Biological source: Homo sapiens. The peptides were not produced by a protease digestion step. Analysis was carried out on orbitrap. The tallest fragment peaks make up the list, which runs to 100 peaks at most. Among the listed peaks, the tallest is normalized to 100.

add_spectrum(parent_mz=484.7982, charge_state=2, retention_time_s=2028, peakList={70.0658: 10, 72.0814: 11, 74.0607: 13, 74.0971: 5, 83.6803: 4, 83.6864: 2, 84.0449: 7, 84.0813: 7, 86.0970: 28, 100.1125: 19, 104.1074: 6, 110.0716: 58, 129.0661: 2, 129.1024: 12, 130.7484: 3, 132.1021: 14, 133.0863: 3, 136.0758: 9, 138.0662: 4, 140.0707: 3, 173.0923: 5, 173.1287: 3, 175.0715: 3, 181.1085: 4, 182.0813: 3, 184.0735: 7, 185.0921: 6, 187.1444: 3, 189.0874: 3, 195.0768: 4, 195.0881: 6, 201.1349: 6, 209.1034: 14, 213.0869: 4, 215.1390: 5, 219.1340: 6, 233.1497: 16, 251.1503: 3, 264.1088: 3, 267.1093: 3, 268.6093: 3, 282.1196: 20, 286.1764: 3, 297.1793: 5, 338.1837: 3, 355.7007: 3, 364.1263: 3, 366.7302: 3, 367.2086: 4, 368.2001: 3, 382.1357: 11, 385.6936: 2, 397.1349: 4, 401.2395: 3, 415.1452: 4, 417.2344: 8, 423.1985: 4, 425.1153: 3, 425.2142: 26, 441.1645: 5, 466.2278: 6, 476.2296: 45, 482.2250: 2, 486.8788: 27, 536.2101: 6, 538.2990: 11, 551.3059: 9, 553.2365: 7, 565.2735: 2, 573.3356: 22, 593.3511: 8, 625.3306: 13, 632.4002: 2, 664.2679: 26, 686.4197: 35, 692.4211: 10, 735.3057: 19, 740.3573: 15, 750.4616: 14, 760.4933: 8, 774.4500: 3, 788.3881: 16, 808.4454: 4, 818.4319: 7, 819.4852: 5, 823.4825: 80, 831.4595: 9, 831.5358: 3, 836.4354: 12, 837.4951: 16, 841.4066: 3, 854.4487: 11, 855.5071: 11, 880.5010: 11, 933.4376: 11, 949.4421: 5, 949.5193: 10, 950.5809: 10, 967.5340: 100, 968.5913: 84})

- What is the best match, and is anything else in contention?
  HAKAKLTSL [0.98]

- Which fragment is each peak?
  - 132.1021: y1
- 219.1340: y2
- 632.4002: y6
- 760.4933: y7
- 831.5358: y8
- 209.1034: b2
- 750.4616: b7
- 837.4951: b8
- 366.7302: b7-H2O(2+)
- 819.4852: b8-H2O
- 181.1085: a2
- 968.5913: p
- 74.0607: imm. T
- 84.0813: imm. K-NH3
- 86.0970: imm. L/I
- 110.0716: imm. H
Further peaks fit a co-eluting peptide: SGHIRPSTL (2+), giving y2 233.1497, b3 282.1196, y4 417.2344, b5 551.3059, y5 573.3356, y6 686.4197, y7 823.4825, b8 836.4354, y8 880.5010